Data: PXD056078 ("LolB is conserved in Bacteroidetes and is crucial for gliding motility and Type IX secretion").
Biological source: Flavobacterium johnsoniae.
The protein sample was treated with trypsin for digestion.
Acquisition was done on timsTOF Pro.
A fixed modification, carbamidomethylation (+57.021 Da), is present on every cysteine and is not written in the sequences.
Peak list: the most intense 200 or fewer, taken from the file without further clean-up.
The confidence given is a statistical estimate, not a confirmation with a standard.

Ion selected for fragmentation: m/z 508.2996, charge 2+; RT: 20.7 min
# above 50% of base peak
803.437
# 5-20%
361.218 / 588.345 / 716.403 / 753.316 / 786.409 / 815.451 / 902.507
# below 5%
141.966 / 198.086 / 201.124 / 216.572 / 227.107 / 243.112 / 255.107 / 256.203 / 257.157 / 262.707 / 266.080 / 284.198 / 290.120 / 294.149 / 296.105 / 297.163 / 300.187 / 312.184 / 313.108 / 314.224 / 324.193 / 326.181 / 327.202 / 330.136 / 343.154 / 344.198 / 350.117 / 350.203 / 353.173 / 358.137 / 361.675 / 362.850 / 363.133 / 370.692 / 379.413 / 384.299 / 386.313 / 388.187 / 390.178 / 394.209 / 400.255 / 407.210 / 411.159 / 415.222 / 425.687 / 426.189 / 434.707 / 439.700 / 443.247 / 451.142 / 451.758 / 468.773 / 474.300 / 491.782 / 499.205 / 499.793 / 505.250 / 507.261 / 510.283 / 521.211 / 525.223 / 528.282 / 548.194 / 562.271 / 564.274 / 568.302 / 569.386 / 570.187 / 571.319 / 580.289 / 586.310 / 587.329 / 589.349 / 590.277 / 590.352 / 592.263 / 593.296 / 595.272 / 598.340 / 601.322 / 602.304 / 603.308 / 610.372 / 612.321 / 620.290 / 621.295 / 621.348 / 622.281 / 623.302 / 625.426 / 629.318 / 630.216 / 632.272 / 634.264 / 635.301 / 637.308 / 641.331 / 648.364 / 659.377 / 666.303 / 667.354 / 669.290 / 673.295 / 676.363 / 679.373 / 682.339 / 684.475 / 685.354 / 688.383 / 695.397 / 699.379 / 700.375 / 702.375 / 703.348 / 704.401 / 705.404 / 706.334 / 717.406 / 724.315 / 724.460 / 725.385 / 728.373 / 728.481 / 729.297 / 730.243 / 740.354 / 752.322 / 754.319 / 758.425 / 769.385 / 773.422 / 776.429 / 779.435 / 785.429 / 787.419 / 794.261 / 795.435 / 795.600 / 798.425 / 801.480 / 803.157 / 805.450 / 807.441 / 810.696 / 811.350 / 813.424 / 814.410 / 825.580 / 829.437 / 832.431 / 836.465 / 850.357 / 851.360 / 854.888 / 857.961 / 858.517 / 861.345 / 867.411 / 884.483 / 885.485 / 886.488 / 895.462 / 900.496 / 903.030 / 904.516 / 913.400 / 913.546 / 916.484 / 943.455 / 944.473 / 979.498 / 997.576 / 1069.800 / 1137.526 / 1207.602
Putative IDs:
1. IVSQNLSVR | high
PTMs: none; Theoretical neutral mass: 1014.5822 Da; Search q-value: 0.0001; Order not fixed by the main ion series: S7-R9
Identified fragments:
ion	m/z
internal LS	201.124
y2-NH3	257.157
b3	300.187
y3	361.218
y8-NH3²⁺	443.247
y8²⁺	451.758
y4	474.300
y5-NH3	571.319
y5	588.345
y5 M+1	589.349
y5 M+2	590.352
y6-NH3	699.379
y6	716.403
y6 M+1	717.406
b7-NH3	725.385
y7-H2O	785.429
y7-NH3	786.409
y7-NH3 M+1	787.419
y7	803.437
y8-H2O	884.483
y8-H2O M+1	885.485
y8-H2O M+2	886.488
y8	902.507